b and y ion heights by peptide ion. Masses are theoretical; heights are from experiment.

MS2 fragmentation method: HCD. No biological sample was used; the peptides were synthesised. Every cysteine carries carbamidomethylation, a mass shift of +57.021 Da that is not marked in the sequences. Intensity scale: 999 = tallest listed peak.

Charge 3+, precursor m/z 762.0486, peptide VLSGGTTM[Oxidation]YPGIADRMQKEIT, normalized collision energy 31
[1521.773,90] (y13)
[1358.710,659] (y12)
[1261.657,70] (y11)
[1093.035,50] (y20²⁺)
[1091.551,140] (y9)
[1036.493,799] (y19²⁺)
[1026.498,50] (b19²⁺)
[1020.514,60] (y8)
[992.977,190] (y18²⁺)
[964.466,130] (y17²⁺)
[935.956,100] (y16²⁺)
[905.487,130] (y7)
[885.432,230] (y15²⁺)
[834.908,190] (y14²⁺)
[761.390,300] (y13²⁺)
[679.858,460] (y12²⁺)
[631.332,80] (y11²⁺)
[618.346,20] (y5)
[546.279,30] (y9²⁺)
[490.287,120] (y4)
[453.247,60] (y7²⁺)
[357.213,20] (b4)
[300.192,140] (b3)
[233.150,100] (y2)
[213.160,999] (b2)
[120.066,80] (y1)

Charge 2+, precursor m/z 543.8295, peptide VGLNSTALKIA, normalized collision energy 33
[997.604,30] (b10)
[987.583,490] (y10)
[930.562,110] (y9)
[884.520,200] (b9)
[817.478,659] (y8)
[756.425,200] (b8)
[703.435,440] (y7)
[643.341,160] (b7)
[616.403,400] (y6)
[572.304,30] (b6)
[515.355,310] (y5)
[499.306,60] (b10²⁺)
[471.256,80] (b5)
[465.785,60] (y9²⁺)
[444.318,300] (y4)
[442.764,70] (b9²⁺)
[409.243,20] (y8²⁺)
[384.224,290] (b4)
[331.234,999] (y3)
[270.181,440] (b3)
[203.139,799] (y2)
[157.097,569] (b2)

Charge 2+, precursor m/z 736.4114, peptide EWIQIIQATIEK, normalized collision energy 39
[1043.609,134] (y9)
[915.551,268] (y8)
[802.467,581] (y7)
[689.383,403] (y6)
[561.324,552] (y5)
[490.287,567] (y4)
[429.213,179] (b3)
[389.239,358] (y3)
[316.129,999] (b2)
[276.155,418] (y2)
[147.113,581] (y1)